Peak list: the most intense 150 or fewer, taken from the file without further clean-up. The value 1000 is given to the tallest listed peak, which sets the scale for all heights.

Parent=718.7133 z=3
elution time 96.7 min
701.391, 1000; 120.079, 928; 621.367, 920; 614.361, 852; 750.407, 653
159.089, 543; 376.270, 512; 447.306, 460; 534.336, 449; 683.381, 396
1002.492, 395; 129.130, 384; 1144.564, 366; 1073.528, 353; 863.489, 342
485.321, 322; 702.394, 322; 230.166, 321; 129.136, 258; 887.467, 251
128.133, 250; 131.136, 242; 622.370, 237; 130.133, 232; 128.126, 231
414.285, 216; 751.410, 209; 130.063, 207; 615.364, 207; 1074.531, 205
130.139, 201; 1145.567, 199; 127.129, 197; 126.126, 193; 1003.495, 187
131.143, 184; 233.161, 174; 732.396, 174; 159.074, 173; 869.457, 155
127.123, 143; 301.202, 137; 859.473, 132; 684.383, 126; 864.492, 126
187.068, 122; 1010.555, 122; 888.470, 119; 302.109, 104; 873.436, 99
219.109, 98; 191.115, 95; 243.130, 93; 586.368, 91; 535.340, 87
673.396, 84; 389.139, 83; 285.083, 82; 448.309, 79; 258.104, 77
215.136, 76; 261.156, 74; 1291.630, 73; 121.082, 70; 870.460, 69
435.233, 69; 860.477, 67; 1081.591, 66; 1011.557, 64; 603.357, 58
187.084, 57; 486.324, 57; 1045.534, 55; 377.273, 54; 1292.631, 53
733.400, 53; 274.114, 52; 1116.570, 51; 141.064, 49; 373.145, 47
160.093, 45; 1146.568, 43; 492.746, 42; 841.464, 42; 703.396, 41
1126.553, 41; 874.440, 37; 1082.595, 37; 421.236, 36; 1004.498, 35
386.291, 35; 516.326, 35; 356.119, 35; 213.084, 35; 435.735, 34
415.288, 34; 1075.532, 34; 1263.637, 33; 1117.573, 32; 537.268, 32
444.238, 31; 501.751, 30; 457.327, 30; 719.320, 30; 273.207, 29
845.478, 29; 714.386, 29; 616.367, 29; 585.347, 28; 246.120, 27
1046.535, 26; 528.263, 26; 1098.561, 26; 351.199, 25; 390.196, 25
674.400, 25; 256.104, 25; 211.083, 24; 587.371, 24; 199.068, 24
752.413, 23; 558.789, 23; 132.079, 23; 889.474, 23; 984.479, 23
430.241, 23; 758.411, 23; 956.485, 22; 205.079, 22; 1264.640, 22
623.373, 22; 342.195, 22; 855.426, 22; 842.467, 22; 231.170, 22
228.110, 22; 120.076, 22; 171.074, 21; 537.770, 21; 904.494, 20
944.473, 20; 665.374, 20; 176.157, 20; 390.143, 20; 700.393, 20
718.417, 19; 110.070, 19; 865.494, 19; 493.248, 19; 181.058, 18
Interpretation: [+229.1629]-ALAESWN[+0.9840]AAFLESSAK[+229.1629]
ID confidence: 0.99
Modifications: a TMT 6/10/11-plex tag on the N-terminus, deamidation on N7 and a TMT 6/10/11-plex tag on K16; Monoisotopic mass: 2153.1410 Da; Precursor mass error: -10.6 ppm; Matched intensity: 92%; Bonds covered: 15 of 15; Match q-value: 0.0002; Taxon: Mus musculus; Order taken from the database: none
Assigned peaks: 376.27 (y1), 447.31 (y2), 534.34 (y3), 621.37 (y4), 750.41 (y5), 863.49 (y6), 1010.56 (y7), 1081.59 (y8), 301.20 (b1), 414.29 (b2), 485.32 (b3), 614.36 (b4), 701.39 (b5), 887.47 (b6), 1002.49 (b7), 1073.53 (b8), 1144.56 (b9), 1291.63 (b10), 516.33 (y3-H2O), 603.36 (y4-H2O), 732.40 (y5-H2O), 845.48 (y6-H2O), 683.38 (b5-H2O), 869.46 (b6-H2O), 984.48 (b7-H2O), 1126.55 (b9-H2O), 273.21 (a1), 386.29 (a2), 457.33 (a3), 586.37 (a4), 673.40 (a5), 859.47 (a6), 1045.53 (a8), 1116.57 (a9), 1263.64 (a10), 141.06 (internal SA-H2O), 159.07 (internal SA), 187.07 (internal N[+0.9840]A), 191.12 (internal AF-CO), 215.14 (internal LE-CO), 219.11 (internal AF), 233.16 (internal FL-CO), 243.13 (internal LE), 246.12 (internal SW-CO), 256.10 (internal SW-H2O), 258.10 (internal N[+0.9840]AA), 261.16 (internal FL), 274.11 (internal SW), 302.11 (internal WN[+0.9840]), 373.15 (internal WN[+0.9840]A), 389.14 (internal SWN[+0.9840]), 390.20 (internal FLE), 120.08 (imm. F), 159.09 (imm. W), 230.17 (cleaved tag), 126.13 (reporter), 127.12 (reporter), 127.13 (reporter), 128.13 (reporter), 128.13 (reporter), 129.13 (reporter), 129.14 (reporter), 130.13 (reporter), 130.14 (reporter), 131.14 (reporter), 131.14 (reporter), 121.08 (imm. F 13C), 160.09 (imm. W 13C), 231.17 (cleaved tag 13C), 377.27 (y1 13C), 390.14 (internal SWN[+0.9840] 13C), 415.29 (b2 13C), 448.31 (y2 13C), 486.32 (b3 13C), 535.34 (y3 13C), 587.37 (a4 13C), 615.36 (b4 13C), 616.37 (b4 13C2), 622.37 (y4 13C), 623.37 (y4 13C2), 674.40 (a5 13C), 684.38 (b5-H2O 13C), 702.39 (b5 13C), 703.40 (b5 13C2), 733.40 (y5-H2O 13C), 751.41 (y5 13C), 752.41 (y5 13C2), 860.48 (a6 13C), 864.49 (y6 13C), 865.49 (y6 13C2), 870.46 (b6-H2O 13C), 888.47 (b6 13C), 889.47 (b6 13C2), 1003.50 (b7 13C), 1004.50 (b7 13C2), 1011.56 (y7 13C), 1046.54 (a8 13C), 1074.53 (b8 13C), 1075.53 (b8 13C2), 1082.60 (y8 13C), 1117.57 (a9 13C), 1145.57 (b9 13C), 1146.57 (b9 13C2), 1264.64 (a10 13C), 1292.63 (b10 13C)

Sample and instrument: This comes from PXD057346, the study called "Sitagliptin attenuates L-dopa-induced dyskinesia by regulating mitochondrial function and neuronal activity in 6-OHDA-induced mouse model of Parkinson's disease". Taxonomy: Mus musculus. The digest was prepared with trypsin. The spectra come from Orbitrap Exploris 240, and fragmentation was by HCD.